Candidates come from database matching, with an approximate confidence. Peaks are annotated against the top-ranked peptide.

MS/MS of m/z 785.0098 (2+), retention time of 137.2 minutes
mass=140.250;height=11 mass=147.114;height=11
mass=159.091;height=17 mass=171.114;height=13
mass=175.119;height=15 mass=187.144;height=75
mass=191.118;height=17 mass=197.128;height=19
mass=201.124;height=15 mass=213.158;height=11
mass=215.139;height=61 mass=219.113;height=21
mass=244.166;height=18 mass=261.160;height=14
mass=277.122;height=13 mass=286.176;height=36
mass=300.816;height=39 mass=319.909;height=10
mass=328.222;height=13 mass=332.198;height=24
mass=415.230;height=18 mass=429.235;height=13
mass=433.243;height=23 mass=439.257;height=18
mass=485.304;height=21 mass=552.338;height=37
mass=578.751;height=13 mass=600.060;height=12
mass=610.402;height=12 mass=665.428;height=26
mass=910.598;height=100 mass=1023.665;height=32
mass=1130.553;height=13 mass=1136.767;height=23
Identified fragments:
147.11,y1
910.60,y8
1136.77,y10
215.14,b2
286.18,b3
433.24,b4
197.13,b2-H2O
415.23,b4-H2O
187.14,a2
191.12,int(AF-CO)
213.16,int(VI)
219.11,int(AF)
261.16,int(FL)
332.20,int(LAF)
439.26,int(PVIE)
552.34,int(PVIEL)
665.43,int(PVIELI)
Peptide: TLAFLIPVIELIVK
Probability: 0.90
PTMs: none | Formula: C78H133N15O18 | Matched intensity: 66% | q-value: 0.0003 | Protein match: ATP-dependent RNA helicase (Ddx18, Q5XHY0) | Taxon: Rattus norvegicus | Observed mass: 1568.005 Da | Residues the ladder does not order: T1-L2, P7-V13

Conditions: The sample under study is from Rattus norvegicus. Recorded for this sample: strain: Sprague-Dawley; material: liver; treatment: none (standard diet alone); dose: 0 mg/kg body weight; medium: standard diet; time: 12 weeks. Proteolysis was carried out with trypsin. Mass spectrometer: Q Exactive. Fragmentation method: HCD.